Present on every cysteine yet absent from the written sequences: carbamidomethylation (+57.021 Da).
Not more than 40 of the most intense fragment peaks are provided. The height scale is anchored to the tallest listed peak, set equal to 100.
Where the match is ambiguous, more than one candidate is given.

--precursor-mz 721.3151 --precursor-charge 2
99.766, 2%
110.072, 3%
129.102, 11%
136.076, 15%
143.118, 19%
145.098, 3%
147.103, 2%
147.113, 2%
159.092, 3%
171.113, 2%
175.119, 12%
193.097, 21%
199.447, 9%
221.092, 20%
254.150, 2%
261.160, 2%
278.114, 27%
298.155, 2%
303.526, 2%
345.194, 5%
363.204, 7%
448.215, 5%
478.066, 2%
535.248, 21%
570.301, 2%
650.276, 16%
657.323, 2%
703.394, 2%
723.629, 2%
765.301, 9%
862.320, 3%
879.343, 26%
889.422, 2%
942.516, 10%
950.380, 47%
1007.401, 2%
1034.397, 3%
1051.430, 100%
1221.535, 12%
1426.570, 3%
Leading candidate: GYGITANDDSSGER - 0.99
Mods: none | Chemical formula: C57H88N18O26 | Calculated monoisotopic mass: 1440.6117 Da | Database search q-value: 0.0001 | Taxon: Schistosoma mansoni
Peak identities: imm. Y 136.076; internal GI-28 143.118; internal GI 171.113; y1 175.119; a2 193.097; b2 221.092; b3 278.114; y4 448.215; y5 535.248; y6 650.276; y7 765.301; y8-17 862.320; y8 879.343; y9 950.380; y10-17 1034.397; y10 1051.430; y12 1221.535

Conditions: The sample was prepared from Schistosoma mansoni. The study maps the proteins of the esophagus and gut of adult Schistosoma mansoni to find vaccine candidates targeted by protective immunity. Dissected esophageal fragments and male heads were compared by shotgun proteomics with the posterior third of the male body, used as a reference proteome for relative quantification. Sample details: material: esophageal fragment; time: adult, 45 days after mouse infection. Digestion enzyme: trypsin.